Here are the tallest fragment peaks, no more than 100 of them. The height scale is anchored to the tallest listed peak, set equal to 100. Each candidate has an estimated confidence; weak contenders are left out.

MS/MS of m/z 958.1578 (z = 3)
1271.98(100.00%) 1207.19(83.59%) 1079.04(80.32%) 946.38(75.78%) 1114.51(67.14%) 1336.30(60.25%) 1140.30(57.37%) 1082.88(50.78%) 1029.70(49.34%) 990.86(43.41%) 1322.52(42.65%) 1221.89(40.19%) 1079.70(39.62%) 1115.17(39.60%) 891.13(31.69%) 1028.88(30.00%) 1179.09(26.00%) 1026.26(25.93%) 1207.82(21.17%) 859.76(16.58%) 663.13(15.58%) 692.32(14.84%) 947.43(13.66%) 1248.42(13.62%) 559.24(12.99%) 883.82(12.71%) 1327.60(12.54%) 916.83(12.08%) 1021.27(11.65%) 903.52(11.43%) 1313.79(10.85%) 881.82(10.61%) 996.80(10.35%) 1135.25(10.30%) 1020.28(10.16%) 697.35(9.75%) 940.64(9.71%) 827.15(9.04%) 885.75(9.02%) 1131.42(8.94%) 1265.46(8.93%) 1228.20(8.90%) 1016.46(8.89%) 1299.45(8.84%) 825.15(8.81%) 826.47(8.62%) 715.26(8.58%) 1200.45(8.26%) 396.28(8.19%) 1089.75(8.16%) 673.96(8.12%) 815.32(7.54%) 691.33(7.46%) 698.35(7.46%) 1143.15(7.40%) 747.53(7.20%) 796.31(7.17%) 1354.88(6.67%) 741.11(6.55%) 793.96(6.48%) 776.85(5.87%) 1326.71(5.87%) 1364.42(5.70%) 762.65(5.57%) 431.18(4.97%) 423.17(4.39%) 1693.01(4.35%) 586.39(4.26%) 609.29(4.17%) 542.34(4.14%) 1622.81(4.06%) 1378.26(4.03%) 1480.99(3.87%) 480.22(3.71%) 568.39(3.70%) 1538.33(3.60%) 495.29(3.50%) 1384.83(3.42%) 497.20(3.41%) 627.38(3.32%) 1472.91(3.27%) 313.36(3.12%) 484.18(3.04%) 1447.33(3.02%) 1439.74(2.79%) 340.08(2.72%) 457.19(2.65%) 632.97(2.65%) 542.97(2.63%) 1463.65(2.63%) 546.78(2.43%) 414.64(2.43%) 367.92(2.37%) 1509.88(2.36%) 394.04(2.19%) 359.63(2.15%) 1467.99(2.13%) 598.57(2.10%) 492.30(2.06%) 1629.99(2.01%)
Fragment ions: 586.39 is y5, 1089.75 is y9, 673.96 is y11 2+ +KE, 859.76 is y14 2+ +ELE, 916.83 is y15 2+ +D, 990.86 is y16 2+ +F, 1026.26 is y17 2+ +A, 1082.88 is y18 2+ +L, 1140.30 is y19 2+ +D, 1221.89 is y20 2+ +Y, 1265.46 is y21 2+ +S, 1322.52 is y22 2+ +N, 881.82 is y22 3+, 431.18 is b4, 568.39 is y5-H2O, 691.33 is b6-H2O, 692.32 is b6-NH3, 1135.25 is b19-H2O 2+, 883.82 is b15-H2O 2+ or b15-NH3 2+
Rank 1: QTNSYDLAFDELEKEKDFLQVIVK
Match probability: 99%
Molecular formula: C130H202N30O43
Monoisotopic mass: 2871.4542 Da
Precursor error: -0.9 ppm
Explained intensity: 25%
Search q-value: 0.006
Protein match: Uncharacterized protein SAV0385 (SAV0385, P60854)
Protein's organism: Staphylococcus aureus
Precursor neutral mass: 2871.452 Da
Order not fixed by the main ion series: Q1-T2, E11-E13, K14-E15, K16-L19, Q20-K24

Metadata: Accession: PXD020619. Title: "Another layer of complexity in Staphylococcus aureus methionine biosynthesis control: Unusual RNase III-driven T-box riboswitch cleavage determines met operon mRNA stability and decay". This one is from Staphylococcus aureus subsp. aureus str. Newman. Sample details: strain: Newman; material: cells; medium: chemically defined medium without methionine; treatment: methionine addition after methionine deprivation; dose: 10 mM methionine. Digestion of the proteins employed trypsin. Fragment tolerance: 0.5 m/z.